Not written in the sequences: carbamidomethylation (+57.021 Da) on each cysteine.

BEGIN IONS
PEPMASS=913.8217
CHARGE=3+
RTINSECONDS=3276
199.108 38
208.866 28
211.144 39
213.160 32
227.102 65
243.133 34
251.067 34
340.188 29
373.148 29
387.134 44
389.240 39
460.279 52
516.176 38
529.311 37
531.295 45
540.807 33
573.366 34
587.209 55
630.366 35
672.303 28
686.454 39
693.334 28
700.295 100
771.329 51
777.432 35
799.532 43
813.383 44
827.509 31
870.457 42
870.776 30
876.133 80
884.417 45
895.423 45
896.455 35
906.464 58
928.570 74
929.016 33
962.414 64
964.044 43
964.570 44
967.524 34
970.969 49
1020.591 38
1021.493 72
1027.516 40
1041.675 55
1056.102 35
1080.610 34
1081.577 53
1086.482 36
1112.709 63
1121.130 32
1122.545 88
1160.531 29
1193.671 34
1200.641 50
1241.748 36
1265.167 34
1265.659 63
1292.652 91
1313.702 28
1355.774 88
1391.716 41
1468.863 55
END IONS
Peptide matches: {"IPECEALASDGKLNEALEILLALEK": 0.99}
Elemental formula: C120H203N29O41S
Calculated monoisotopic mass: 2738.4412 Da
Precursor mass error: +0.8 ppm
Bond coverage: 19 of 24
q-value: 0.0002
Stretches of unproven order: C4-E5, S9-D10, G11-K12, L23-K25
Annotated peaks: 389.24 y3, 460.28 y4, 573.37 y5, 686.45 y6, 799.53 y7, 928.57 y8, 1041.68 y9, 1112.71 y10, 1241.75 y11, 1355.77 y12, 1468.86 y13, 827.51 y15++, 964.04 y18++, 1020.59 y19++, 1056.10 y20++, 1200.64 y22++, 1265.17 y23++, 1313.70 y24++, 876.13 y24+++, 211.14 b2, 340.19 b3, 700.30 b6, 813.38 b7, 884.42 b8, 1086.48 b10, 906.46 b17++, 970.97 b18++, 1027.52 b19++, 672.30 a6, 199.11 internal PE-CO, 227.10 internal PE, 243.13 internal LE, 387.13 internal PEC, 516.18 internal PECE, 1265.66 y23++ 13C

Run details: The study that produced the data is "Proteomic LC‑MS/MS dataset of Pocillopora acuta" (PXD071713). Material from Pocillopora acuta was analysed. The sample: material: whole larvae (pool of 10); time: planula larva. Protease: trypsin. The measurements used Q Exactive HF as the mass spectrometer and HCD for fragmentation.